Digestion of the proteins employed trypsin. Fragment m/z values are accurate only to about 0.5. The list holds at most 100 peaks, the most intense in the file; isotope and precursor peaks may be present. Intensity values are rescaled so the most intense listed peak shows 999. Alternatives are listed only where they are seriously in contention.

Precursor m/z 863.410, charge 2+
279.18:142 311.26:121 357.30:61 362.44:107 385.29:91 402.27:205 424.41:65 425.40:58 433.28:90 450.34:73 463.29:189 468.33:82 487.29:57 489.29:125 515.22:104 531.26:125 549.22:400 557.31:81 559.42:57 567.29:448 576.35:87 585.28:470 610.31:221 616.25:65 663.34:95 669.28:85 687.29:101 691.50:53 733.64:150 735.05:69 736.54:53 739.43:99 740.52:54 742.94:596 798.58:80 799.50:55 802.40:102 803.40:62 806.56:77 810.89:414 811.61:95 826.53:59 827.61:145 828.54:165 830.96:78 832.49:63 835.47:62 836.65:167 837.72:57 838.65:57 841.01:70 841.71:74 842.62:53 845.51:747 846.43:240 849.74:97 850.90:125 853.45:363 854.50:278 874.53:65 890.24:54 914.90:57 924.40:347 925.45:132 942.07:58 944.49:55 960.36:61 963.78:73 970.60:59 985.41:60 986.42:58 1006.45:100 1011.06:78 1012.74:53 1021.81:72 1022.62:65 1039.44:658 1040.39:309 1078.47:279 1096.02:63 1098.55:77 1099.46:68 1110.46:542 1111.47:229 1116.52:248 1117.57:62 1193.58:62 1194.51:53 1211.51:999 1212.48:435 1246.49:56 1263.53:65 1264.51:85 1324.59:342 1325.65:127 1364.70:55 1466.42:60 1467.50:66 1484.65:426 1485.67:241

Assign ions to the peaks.
402.27 (b3), 463.29 (y4), 487.29 (a4), 515.22 (b4), 610.31 (y5), 616.25 (b5), 669.28 (b6-H2O), 687.29 (b6), 739.43 (y6), 740.52 (y6 isotope), 742.94 (y13 2+), 802.40 (b7), 803.40 (b7 isotope), 835.47 (y7-H2O), 853.45 (y7), 924.40 (y8), 925.45 (y8 isotope), 1039.44 (y9), 1040.39 (y9 isotope), 1098.55 (b10-H2O), 1110.46 (y10), 1111.47 (y10 isotope), 1116.52 (b10), 1117.57 (b10 isotope), 1193.58 (y11-H2O), 1211.51 (y11), 1212.48 (y11 isotope), 1246.49 (b11-NH3), 1263.53 (b11), 1324.59 (y12), 1325.65 (y12 isotope), 1364.70 (b12), 1484.65 (y13), 1485.67 (y13 isotope)

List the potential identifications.
LQC[Carbamidomethyl]ITADANEFTTNK
Conf.: 0.99

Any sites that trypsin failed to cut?
Missed cleavages: none.

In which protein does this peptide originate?
Cyclopropane-fatty-acyl-phospholipid synthase (CGI_10022230, K1Q949), residues 160 to 174; it is shared, with other genes numbering 1.

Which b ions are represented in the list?
b3, b4, b5, b6, b7, b10, b11 and b12.